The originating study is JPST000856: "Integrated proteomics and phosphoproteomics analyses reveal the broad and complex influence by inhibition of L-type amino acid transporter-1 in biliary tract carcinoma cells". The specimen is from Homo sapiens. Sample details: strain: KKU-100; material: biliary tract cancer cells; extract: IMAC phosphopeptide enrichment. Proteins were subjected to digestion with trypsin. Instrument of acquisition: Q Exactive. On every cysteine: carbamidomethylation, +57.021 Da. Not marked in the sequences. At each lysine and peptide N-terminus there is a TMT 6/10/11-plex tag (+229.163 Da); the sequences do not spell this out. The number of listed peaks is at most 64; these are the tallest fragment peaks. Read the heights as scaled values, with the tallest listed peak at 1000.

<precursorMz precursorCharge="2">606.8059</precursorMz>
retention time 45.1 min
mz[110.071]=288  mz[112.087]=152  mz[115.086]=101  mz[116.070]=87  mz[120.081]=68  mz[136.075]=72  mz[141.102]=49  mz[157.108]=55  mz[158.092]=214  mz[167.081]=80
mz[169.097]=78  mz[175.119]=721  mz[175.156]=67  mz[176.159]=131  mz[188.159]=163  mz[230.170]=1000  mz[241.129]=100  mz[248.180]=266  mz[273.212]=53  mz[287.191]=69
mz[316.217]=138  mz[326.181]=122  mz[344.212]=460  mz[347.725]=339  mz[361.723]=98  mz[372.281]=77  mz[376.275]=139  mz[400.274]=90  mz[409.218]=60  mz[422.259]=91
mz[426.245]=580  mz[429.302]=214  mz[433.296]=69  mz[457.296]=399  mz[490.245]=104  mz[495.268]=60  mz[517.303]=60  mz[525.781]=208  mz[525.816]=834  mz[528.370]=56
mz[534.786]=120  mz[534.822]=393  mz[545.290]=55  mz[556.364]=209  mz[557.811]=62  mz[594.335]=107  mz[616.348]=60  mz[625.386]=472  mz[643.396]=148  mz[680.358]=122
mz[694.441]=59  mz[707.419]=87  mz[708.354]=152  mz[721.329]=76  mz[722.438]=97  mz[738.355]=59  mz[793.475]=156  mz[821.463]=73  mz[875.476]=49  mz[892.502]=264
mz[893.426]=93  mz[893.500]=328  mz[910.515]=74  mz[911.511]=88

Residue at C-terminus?
Arginine [R].

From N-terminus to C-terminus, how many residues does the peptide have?
Length: 8 residues.

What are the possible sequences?
1. NLVS(ph)PAM(ox)R (confident)

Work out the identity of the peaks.
* 175.119 = y1
* 490.245 = y4
* 344.212 = b1
* 457.296 = b2
* 556.364 = b3
* 157.108 = y1-H2O
* 158.092 = y1-NH3
* 426.245 = y4-CH4SO
* 625.386 = b4-H3PO4
* 722.438 = b5-H3PO4
* 793.475 = b6-H3PO4
* 316.217 = a1
* 429.302 = a2
* 528.370 = a3
* 557.811 = precursor-H3PO4++
* 112.087 = immonium R-NH3
* 230.170 = intact tag

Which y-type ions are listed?
y1 and y4.

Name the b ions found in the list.
b1, b2 and b3.

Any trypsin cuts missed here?
No missed sites.

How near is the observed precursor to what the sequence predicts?
Against the calculated m/z of 606.8041, the error is +3.0 ppm.